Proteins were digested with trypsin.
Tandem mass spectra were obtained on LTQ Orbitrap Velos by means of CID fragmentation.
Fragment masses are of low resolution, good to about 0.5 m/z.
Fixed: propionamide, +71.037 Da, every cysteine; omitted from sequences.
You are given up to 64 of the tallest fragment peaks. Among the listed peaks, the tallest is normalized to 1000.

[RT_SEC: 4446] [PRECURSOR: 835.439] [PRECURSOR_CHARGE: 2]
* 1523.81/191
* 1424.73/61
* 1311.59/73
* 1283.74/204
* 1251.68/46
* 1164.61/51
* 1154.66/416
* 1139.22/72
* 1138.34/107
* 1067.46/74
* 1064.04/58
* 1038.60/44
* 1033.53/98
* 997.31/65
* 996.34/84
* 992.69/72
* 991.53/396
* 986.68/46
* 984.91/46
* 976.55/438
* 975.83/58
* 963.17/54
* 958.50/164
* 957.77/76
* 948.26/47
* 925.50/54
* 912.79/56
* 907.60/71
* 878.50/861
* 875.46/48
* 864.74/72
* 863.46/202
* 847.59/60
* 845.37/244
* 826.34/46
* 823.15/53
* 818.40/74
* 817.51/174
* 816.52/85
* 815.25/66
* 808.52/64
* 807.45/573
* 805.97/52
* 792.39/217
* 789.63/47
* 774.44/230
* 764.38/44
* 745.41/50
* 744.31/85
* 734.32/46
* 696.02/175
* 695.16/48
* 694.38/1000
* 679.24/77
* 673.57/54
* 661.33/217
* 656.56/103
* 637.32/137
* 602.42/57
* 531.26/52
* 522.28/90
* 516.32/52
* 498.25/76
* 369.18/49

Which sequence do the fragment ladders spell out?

The precursor is at m/z 835.439, its charge is 2+, and its neutral mass is 1668.863 Da.

y ladder as read from the C-terminus, with water plus a proton (19.018) as the base:
y(n) 522.28: +503.26 = a gap (residues unknown)
y(n) 637.32: +115.04 = D
y(n) 694.38: +57.06 = G
y(n) 807.45: +113.07 = L/I
y(n) 878.50: +71.05 = A
y(n) 991.53: +113.03 = L/I
y(n) 1154.66: +163.13 = Y
y(n) 1283.74: +129.08 = E
Final y -> MH+: 386.13 = a gap (residues unknown)

From a start of one proton (1.007), the b ions read from the N-terminal end:
b(n) 516.32: +515.31 = a gap (residues unknown)
b(n) 679.24: +162.92 = Y
b(n) 792.39: +113.15 = L/I
b(n) 863.46: +71.07 = A
b(n) 976.55: +113.09 = L/I
b(n) 1033.53: +56.98 = G
b(n) 1311.59: +278.06 = tentatively D + Y, or F + M, or M + M(+15.99), order unknown
b(n) 1424.73: +113.14 = L/I
b(n) 1523.81: +99.08 = V
The gap from the last b ion to the whole peptide (MH+, less water) is 128.05, which corresponds to K/Q

Given the precursor mass, the b ion at 1311.59 and the y ion at 522.28 break bonds that are 162.99 apart: Y

The steps fix <gap 386.13>EYLALGDYLV(K/Q), where a mass stands for residues that they leave open. Any L could be I.

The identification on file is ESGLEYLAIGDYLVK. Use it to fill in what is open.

386.13 Da is ESGL, whose residues add up to 386.180.
Peptide mass: 1668.861 Da (calculated).

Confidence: 99%
Identified fragments:
y4 522.28
y5 +D 637.32
y6 +G 694.38
y7 +I 807.45
y8 +A 878.50
y9 +L 991.53
y10 +Y 1154.66
y11 +E 1283.74
b5 516.32
b6 +Y 679.24
b7 +L 792.39
b8 +A 863.46
b9 +I 976.55
b10 +G 1033.53
b12 +DY 1311.59
b13 +L 1424.73
b14 +V 1523.81
b4-H2O 369.18
b5-H2O 498.25
b6-H2O 661.33
b7-H2O 774.44
b8-H2O 845.37
b9-H2O 958.50
a7 764.38
y7 iso1 808.52
y9 iso1 992.69